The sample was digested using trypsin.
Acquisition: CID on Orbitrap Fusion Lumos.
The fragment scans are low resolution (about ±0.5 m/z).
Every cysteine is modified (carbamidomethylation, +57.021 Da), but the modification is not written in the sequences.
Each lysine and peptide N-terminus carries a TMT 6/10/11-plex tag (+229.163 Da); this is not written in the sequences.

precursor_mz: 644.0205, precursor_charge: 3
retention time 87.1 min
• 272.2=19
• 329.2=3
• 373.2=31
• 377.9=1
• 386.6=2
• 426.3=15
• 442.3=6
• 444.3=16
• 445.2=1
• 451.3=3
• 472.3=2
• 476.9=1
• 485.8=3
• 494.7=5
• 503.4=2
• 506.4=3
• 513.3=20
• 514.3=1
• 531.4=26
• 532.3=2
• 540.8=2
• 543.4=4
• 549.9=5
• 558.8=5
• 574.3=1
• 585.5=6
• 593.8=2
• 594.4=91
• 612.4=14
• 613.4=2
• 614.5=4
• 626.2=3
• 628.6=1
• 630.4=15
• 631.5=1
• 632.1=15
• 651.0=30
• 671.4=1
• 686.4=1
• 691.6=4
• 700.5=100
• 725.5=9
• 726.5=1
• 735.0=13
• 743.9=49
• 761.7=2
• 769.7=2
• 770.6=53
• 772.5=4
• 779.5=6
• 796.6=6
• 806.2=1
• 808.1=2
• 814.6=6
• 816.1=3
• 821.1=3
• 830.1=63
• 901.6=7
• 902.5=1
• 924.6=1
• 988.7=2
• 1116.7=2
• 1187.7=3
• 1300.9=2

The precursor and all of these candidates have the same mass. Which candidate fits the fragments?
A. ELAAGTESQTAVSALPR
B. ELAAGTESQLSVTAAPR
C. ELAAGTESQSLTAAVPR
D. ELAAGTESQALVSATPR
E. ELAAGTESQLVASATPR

D - ELAAGTESQALVSATPR. Matched b and y ion counts: 11 for A, 11 for B, 13 for C, 17 for D and 14 for E.

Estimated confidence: very strong, 99%
Assigned peaks:
mz,ion
272.2,y2
373.2,y3
426.3,y4-H2O
444.3,y4
445.2,y4 13C
451.3,b7++
485.8,b8-H2O++
506.4,y10-H2O++
513.3,y5-H2O
514.3,y5-H2O 13C
531.4,y5
532.3,y5 13C
543.4,b3
549.9,b9-H2O++
558.8,b9++
585.5,b10-H2O++
594.4,b10++
612.4,y6-H2O
613.4,y6-H2O 13C
614.5,b4
630.4,y6
631.5,y6 13C
651.0,b11++
691.6,b12-H2O++
700.5,b12++
725.5,y7-H2O
726.5,y7-H2O 13C
735.0,b13-H2O++
743.9,b13++
770.6,b14-H2O++
772.5,b6
779.5,b14++
796.6,y8-H2O
814.6,y8
821.1,b15-H2O++
830.1,b15++
901.6,b7
902.5,b7 13C
1116.7,b9
1187.7,b10